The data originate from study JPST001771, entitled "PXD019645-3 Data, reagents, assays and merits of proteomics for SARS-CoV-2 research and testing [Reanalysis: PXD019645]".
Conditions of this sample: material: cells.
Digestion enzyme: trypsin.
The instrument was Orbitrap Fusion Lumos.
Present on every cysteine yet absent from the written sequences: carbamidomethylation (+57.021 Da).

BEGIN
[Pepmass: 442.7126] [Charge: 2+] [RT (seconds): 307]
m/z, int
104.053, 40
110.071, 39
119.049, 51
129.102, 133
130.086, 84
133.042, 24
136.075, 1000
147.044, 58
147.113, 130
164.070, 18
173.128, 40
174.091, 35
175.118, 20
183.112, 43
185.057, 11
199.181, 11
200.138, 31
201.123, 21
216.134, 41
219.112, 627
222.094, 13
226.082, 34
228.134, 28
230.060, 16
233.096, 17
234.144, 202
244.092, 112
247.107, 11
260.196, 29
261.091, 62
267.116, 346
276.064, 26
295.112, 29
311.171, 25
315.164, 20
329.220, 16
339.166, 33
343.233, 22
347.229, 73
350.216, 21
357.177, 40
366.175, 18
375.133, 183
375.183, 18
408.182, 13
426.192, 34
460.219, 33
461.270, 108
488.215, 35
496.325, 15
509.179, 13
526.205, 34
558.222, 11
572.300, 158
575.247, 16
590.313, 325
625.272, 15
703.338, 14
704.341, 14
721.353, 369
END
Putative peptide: YMENLSK 0.99
Mass error: -0.3 ppm
Intensity explained: 75%
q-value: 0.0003
Order not fixed by the main ion series: none
Fragment ions: 104.05: imm M, 129.10: y1-18, 130.09: y1-17, 136.08: imm Y, 147.11: y1, 173.13: internal LS-28, 183.11: internal LS-18, 200.14: internal NL-28, 201.12: internal LS, 216.13: y2-18, 226.08: internal EN-18, 228.13: internal NL, 233.10: internal ME-28, 234.14: y2, 244.09: internal EN, 261.09: internal ME, 267.12: a2, 295.11: b2, 315.16: internal NLS, 329.22: y3-18, 339.17: internal ENL-18, 347.23: y3, 357.18: internal ENL, 375.13: internal MEN, 461.27: y4, 488.22: internal MENL, 572.30: y5-18, 590.31: y5, 703.34: y6-18, 721.35: y6